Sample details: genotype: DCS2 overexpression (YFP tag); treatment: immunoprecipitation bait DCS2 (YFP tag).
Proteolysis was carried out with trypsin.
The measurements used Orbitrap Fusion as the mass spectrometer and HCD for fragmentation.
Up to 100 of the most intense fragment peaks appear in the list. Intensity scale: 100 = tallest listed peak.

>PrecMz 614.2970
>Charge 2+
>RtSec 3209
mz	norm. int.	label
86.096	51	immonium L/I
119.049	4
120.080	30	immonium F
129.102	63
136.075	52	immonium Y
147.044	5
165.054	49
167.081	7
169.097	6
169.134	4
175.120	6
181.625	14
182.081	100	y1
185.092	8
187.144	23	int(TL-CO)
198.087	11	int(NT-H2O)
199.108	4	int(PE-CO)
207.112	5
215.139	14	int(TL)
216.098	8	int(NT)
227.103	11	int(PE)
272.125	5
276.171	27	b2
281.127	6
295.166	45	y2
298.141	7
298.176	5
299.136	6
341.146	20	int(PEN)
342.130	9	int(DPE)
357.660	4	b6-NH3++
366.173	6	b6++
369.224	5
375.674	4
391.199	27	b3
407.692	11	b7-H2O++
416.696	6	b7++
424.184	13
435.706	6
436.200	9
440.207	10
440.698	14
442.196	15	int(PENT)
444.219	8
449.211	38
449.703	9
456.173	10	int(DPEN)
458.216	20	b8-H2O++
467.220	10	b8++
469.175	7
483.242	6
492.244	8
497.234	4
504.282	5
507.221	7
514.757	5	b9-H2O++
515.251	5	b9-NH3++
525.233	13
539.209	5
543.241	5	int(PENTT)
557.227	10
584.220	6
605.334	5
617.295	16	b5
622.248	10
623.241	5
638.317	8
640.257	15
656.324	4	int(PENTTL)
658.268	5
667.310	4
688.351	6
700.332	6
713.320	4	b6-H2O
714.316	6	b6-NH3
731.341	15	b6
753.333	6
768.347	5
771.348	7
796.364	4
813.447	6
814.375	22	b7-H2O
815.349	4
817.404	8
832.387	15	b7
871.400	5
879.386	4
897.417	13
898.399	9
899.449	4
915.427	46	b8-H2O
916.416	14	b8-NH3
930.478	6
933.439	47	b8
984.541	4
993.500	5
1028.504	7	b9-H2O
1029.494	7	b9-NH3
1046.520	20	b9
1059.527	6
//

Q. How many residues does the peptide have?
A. The peptide has 10 residues.

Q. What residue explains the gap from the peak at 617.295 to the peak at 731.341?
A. The distance between the peaks is 114.046, which fits the residue mass of asparagine (N), 114.043.

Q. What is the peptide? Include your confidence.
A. FKDPENTTLY (confidence 95%)

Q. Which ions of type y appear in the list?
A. y1 and y2.

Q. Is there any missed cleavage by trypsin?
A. Cleavage was missed after K2, for a total of 1.

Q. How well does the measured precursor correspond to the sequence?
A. The calculated m/z comes out at 614.2982, for an error of -2.0 ppm.

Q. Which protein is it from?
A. Rhodanese-like domain-containing protein 4, chloroplastic (STR4, Q9M158), residues 195 to 204 (shared; other genes: 4).